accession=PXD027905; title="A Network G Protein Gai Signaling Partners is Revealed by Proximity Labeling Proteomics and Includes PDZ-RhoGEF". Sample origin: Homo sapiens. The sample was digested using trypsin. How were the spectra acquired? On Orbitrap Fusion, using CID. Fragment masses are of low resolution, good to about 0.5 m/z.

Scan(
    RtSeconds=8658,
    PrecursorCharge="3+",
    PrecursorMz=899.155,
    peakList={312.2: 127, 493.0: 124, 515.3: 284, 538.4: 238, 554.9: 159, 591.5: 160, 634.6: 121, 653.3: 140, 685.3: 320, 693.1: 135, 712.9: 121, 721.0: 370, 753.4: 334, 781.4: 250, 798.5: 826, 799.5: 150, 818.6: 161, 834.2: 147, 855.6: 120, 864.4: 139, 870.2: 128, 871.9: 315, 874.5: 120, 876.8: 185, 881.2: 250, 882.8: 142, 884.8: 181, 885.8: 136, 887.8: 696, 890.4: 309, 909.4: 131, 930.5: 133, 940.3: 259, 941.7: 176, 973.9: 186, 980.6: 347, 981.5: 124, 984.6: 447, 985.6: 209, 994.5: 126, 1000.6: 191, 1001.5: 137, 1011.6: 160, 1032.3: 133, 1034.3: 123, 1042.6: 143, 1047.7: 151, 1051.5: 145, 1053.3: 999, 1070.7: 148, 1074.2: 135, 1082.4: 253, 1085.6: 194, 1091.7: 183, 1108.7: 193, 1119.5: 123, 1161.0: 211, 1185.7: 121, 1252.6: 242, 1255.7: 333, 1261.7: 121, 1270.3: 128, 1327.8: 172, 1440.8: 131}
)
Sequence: [TMT6plex]-LGDAVIWGTGQLFQAQQDLLHR (prob. 99%)
Mods: a TMT 6/10/11-plex tag on the N-terminus
Intensity explained: 37%
Bonds covered: 12 of 21
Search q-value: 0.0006
Protein's organism: Homo sapiens
Precursor neutral mass: 2694.443 Da
Order not fixed by the main ion series: L1-D3, A4-I6, G8-Q11, H21-R22
Identified fragments: 798.5: b6 | 984.6: b7 | 721.0: b12^2+ | 980.6: y8 | 1255.7: y10 | 685.3: b5 or y11^2+ | 515.3: b3 | 781.4: y6 | 538.4: y4 | 985.6: b7 iso1 | 1108.7: y9 | 1327.8: b11 | 554.9: y9^2+ | 799.5: b6 iso1 | 1070.7: b18-H2O^2+ | 653.3: y5 | 1440.8: b12 | 909.4: y7 | 312.2: y2 | 981.5: y8 iso1